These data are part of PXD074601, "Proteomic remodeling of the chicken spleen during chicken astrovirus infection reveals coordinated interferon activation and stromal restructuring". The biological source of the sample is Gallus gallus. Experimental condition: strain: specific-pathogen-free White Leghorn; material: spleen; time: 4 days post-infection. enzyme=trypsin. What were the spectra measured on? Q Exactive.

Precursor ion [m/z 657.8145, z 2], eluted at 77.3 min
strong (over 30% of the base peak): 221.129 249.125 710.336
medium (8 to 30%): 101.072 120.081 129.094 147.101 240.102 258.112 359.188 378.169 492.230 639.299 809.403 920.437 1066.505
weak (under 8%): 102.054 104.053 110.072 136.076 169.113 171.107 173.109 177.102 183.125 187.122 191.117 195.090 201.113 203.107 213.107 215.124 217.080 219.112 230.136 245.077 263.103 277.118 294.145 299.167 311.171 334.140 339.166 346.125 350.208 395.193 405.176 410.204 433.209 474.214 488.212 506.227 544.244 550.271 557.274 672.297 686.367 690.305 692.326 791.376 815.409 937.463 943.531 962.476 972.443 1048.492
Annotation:
y(4): 492.230
y(5): 639.299
y(6): 710.336
y(7): 809.403
y(8): 937.463
y(9): 1066.505
b(2): 249.125
b(3): 378.169
b(4): 506.227
y(6)-H2O: 692.326
y(8)-NH3: 920.437
y(9)-H2O: 1048.492
b(4)-H2O: 488.212
a(2): 221.129
AF-CO internal: 191.117
DE-CO internal: 217.080
AF internal: 219.112
DE internal: 245.077
FD internal: 263.103
FE internal: 277.118
AFD internal: 334.140
DET internal: 346.125
FEQ internal: 405.176
VAFD internal: 433.209
Imm-Q: 101.072
Imm-E: 102.054
Imm-F: 120.081
Peptide candidates:
#1 TFEQVAFDETK: firm
Formula: C59H87N13O21; Monoisotopic mass: 1313.6139 Da; Precursor error: +0.4 ppm; From protein: protein disulfide-isomerase (PDIA2, A0A1D5PKM6); Residues: 409-419